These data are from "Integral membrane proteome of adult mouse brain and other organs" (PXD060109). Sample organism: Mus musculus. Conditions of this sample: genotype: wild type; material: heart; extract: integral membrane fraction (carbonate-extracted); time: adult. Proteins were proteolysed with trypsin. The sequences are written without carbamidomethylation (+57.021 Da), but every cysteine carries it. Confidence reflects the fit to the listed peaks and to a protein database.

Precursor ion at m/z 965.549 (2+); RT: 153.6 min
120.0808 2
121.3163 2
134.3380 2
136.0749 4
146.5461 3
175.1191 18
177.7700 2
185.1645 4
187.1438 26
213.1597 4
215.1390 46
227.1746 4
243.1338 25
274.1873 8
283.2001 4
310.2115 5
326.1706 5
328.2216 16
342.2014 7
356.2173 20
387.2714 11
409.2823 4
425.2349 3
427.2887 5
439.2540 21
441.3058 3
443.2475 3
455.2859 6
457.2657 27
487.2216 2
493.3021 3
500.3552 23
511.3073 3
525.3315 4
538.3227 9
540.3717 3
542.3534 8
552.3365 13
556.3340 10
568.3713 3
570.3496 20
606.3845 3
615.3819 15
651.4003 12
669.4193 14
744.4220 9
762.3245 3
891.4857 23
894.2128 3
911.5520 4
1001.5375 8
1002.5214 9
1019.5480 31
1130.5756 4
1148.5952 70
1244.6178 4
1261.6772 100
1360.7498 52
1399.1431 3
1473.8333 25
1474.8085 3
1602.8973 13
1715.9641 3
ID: TLLELVIEQFEDLLVR, probability 0.99
PTMs: none
Intensity explained: 85%
Organism: Mus musculus
Neutral mass: 1929.083 Da
Explained peaks: 175.1191 -> y1; 274.1873 -> y2; 387.2714 -> y3; 500.3552 -> y4; 615.3819 -> y5; 744.4220 -> y6; 891.4857 -> y7; 1019.5480 -> y8; 1148.5952 -> y9; 1261.6772 -> y10; 1360.7498 -> y11; 1473.8333 -> y12; 1715.9641 -> y14; 215.1390 -> b2; 328.2216 -> b3; 457.2657 -> b4; 570.3496 -> b5; 669.4193 -> b6; 911.5520 -> b8; 1001.5375 -> y8-H2O; 1002.5214 -> y8-NH3; 1130.5756 -> y9-H2O; 310.2115 -> b3-H2O; 439.2540 -> b4-H2O; 552.3365 -> b5-H2O; 187.1438 -> a2; 542.3534 -> a5; 185.1645 -> internal-LV-CO; 213.1597 -> internal-LV; 227.1746 -> internal-LL; 243.1338 -> internal-LE; 342.2014 -> internal-ELV; 356.2173 -> internal-LLE; 455.2859 -> internal-LELV; 120.0808 -> immonium F